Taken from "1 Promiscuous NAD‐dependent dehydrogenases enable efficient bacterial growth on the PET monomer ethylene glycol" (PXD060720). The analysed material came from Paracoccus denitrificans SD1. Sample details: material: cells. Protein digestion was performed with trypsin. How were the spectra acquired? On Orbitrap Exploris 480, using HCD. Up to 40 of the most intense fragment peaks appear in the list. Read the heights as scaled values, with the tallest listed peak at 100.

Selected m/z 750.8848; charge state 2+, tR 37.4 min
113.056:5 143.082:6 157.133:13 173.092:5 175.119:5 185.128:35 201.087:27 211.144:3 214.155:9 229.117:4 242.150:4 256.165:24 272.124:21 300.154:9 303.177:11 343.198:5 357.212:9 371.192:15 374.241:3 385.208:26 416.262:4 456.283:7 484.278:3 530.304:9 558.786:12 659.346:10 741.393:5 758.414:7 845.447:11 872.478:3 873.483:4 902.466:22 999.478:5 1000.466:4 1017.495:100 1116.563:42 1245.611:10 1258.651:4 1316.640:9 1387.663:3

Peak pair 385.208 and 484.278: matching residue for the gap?
With a residue mass of 99.068, valine (V) matches the gap of 99.070.

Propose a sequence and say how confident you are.
IAAEVN(+0.98)GSVENIGAR, 99%

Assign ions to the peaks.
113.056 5 ?
143.082 6 int AA
157.133 13 a2+
173.092 5 int AE-CO
175.119 5 y1+
185.128 35 b2+
201.087 27 int AE
211.144 3 ?
214.155 9 ?
229.117 4 int EV
242.150 4 int IGA
256.165 24 b3+
272.124 21 int AAE
300.154 9 int AEV
303.177 11 y3+
343.198 5 ?
357.212 9 a4+
371.192 15 int AAEV
374.241 3 ?
385.208 26 b4+
416.262 4 y4+
456.283 7 a5+
484.278 3 b5+
530.304 9 y5+
558.786 12 y11++
659.346 10 y6+
741.393 5 y7-NH3+
758.414 7 y7+
845.447 11 y8+
872.478 3 ?
873.483 4 ?
902.466 22 y9+
999.478 5 y10-H2O+
1000.466 4 y10-NH3+
1017.495 100 y10+
1116.563 42 y11+
1245.611 10 y12+
1258.651 4 ?
1316.640 9 y13+
1387.663 3 ?